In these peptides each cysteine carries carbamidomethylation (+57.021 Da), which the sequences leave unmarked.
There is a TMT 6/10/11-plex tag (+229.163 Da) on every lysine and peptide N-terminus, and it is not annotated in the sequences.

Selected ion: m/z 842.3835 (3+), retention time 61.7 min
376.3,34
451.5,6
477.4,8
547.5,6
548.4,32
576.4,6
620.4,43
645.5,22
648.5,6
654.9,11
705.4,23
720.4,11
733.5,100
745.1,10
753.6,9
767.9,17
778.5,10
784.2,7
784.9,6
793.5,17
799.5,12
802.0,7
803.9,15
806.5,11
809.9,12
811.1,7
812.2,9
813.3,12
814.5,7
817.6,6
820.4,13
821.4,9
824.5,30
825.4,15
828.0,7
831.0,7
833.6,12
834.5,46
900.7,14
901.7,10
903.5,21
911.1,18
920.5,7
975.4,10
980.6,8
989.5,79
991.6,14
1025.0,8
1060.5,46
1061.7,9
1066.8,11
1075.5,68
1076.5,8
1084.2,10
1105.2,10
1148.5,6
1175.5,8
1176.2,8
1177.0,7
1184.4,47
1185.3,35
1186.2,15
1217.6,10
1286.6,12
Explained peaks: 376.3 [y1]; 477.4 [b2]; 548.4 [y3]; 576.4 [b3]; 620.4 [y10++]; 705.4 [b4]; 720.4 [y5]; 733.5 [y12++]; 767.9 [b11++]; 806.5 [a5]; 834.5 [b5]; 911.1 [y15++]; 920.5 [y7]; 975.4 [y16++]; 980.6 [b16-H2O++]; 989.5 [b16++]; 991.6 [y8]; 1025.0 [y17++]; 1060.5 [b7]; 1061.7 [b7 M+1]; 1075.5 [b18++]; 1105.2 [y18++]; 1286.6 [b9]
Leading candidate: SCVEEPEPEPEAAEGDGDK with a sodium ion in place of a proton (+21.982 Da) (unlocalised) (probable, 90%)
Protein: Hepatoma-derived growth factor (HDGF, P51858)
Protein positions: 107-125
Taxon: Homo sapiens

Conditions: Derived from Homo sapiens. Peptides were produced with trypsin as the protease. Spectra were acquired by CID fragmentation; the instrument was Orbitrap Fusion Lumos. Low-resolution MS/MS; allow 0.5 m/z on fragment masses.